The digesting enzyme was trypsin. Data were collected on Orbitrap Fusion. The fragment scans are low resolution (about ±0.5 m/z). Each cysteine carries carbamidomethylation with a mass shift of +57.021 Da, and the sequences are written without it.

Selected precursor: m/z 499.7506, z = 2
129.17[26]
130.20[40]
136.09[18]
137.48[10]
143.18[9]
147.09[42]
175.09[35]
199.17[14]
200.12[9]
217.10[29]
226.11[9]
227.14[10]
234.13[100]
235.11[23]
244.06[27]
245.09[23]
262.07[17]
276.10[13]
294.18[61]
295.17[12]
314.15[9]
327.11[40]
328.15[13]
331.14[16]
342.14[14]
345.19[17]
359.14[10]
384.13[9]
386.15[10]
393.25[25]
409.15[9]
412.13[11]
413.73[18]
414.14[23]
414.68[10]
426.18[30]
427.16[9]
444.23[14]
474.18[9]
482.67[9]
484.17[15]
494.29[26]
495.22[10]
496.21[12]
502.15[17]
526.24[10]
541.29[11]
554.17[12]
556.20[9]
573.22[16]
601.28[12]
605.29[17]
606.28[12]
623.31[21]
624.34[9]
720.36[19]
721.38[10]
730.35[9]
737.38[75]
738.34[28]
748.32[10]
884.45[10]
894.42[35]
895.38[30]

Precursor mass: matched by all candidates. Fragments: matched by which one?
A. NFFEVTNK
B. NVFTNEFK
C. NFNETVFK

C, that is, NFNETVFK. Matched b and y ion counts: 7 for A, 4 for B and 9 for C.

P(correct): 0.99
Peak labels:
mz,ion
234.13,a2
737.38,y6
294.18,y2
147.09,y1
738.34,y6 iso1
244.06,b2-18
494.29,y4
393.25,y3
623.31,y5
720.36,y6-17
262.07,b2
605.29,y5-18
495.22,y4 iso1
884.45,y7
359.14,b3-17
721.38,y6-17 iso1
624.34,y5 iso1